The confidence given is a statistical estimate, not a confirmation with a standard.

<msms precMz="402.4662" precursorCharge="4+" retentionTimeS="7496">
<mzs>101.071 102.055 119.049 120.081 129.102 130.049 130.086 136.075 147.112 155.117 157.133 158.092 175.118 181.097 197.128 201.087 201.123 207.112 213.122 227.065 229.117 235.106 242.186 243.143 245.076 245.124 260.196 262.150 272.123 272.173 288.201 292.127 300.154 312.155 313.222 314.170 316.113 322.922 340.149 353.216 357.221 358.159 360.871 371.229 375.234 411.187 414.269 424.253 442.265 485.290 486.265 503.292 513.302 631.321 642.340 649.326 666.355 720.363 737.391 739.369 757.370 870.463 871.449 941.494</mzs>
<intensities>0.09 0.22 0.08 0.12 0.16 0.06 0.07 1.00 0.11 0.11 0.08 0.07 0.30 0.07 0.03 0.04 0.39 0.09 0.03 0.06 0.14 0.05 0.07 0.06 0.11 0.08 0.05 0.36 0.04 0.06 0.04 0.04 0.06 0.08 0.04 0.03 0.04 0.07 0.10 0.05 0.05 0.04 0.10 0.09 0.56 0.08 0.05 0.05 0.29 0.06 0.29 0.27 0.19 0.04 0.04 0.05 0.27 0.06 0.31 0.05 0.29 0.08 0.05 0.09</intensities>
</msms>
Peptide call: KLEAAEDIAYQLSR
Assignment confidence: 0.99
Formula: C70H115N19O24 | Error: -0.3 ppm | Matched intensity: 81% | Bond coverage: 12 of 13 | Taxon: Homo sapiens
Ions assigned:
101.071,immonium Q
102.055,immonium E
136.075,immonium Y
158.092,y1-NH3+
175.118,y1+
201.087,internal EA
201.123,internal LS
207.112,internal AY-CO
213.122,b4-NH3++
227.065,internal ED-H2O
229.117,internal DI
235.106,internal AY
242.186,b2+
243.143,y4-H2O++
245.076,internal ED
245.124,y2-NH3+
262.150,y2+
272.123,internal EAA
292.127,internal YQ
300.154,internal DIA
314.170,internal LEA
316.113,internal AED
340.149,internal EDI-H2O
353.216,b3-H2O+
357.221,y3-H2O+
358.159,internal EDI
371.229,b3+
375.234,y3+
414.269,a4+
424.253,b4-H2O+
442.265,b4+
486.265,y4-NH3+
503.292,y4+
513.302,b5+
642.340,b6+
649.326,y5-NH3+
666.355,y5+
720.363,y6-NH3+
737.391,y6+
757.370,b7+
870.463,b8+
941.494,b9+

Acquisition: Sample from Homo sapiens. Sample details: material: colorectal tissue, microdissected cells (FFPE); clinical group: adenoma. Proteins were subjected to digestion with trypsin. Ion dissociation was performed by HCD.